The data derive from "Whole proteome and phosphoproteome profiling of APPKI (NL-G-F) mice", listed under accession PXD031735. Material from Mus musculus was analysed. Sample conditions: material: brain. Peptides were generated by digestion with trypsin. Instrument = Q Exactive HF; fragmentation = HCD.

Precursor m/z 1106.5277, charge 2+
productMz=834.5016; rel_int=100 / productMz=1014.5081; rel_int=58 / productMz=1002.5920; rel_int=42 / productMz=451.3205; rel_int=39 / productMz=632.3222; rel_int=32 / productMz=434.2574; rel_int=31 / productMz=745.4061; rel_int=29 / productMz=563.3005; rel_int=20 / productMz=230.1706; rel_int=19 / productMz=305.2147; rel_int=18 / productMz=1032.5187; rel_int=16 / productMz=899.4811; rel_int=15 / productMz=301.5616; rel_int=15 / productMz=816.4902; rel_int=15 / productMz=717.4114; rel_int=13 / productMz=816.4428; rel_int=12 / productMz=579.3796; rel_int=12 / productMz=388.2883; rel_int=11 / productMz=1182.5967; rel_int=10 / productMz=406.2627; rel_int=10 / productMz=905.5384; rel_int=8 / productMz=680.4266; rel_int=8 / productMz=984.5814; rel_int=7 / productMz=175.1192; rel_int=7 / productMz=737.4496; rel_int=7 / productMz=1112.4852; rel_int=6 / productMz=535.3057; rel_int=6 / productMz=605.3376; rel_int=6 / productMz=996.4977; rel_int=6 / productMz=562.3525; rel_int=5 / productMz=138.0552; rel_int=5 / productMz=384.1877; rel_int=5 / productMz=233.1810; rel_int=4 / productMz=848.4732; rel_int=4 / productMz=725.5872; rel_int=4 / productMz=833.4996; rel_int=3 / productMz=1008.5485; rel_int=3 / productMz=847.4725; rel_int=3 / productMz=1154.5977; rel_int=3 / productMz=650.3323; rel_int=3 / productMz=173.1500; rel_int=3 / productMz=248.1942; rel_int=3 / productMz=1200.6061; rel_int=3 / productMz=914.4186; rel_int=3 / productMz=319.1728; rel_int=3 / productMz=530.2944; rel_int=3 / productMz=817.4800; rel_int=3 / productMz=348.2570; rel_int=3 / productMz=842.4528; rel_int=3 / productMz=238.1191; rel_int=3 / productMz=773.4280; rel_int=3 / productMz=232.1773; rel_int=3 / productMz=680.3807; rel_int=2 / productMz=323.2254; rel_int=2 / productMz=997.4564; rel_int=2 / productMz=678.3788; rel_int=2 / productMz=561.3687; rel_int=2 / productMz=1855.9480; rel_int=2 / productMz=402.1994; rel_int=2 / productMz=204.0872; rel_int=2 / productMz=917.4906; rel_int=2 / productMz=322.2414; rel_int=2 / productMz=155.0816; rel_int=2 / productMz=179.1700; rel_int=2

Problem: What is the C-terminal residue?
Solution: Lysine (K).

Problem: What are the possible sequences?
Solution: (tmtpro)-EES(ph)LAT(ph)DPAPGTQK(tmtpro), 0.99

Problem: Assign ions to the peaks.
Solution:
y1: 451.3205
y2: 579.3796
y3: 680.4266
y4: 737.4496
y5: 834.5016
y6: 905.5384
y7: 1002.5920
b1: 434.2574
b2: 563.3005
b5: 914.4186
y2-H2O: 561.3687
y2-NH3: 562.3525
y5-H2O: 816.4902
y5-NH3: 817.4800
y7-H2O: 984.5814
b3-H3PO4: 632.3222
b4-H3PO4: 745.4061
b5-H3PO4: 816.4428
b6-H3PO4: 997.4564
b7-H3PO4: 1112.4852
a1: 406.2627
a2: 535.3057
int PG: 155.0816
int PGTQ: 384.1877
cleaved tag: 305.2147

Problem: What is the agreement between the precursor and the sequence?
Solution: With a calculated m/z of 1106.5252, the error comes to +2.3 ppm.

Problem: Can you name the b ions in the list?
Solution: b1, b2 and b5.

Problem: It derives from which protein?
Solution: Isoform 7 of PALM2-AKAP2 fusion protein (Pakap, O54931-7), residues 353 to 366.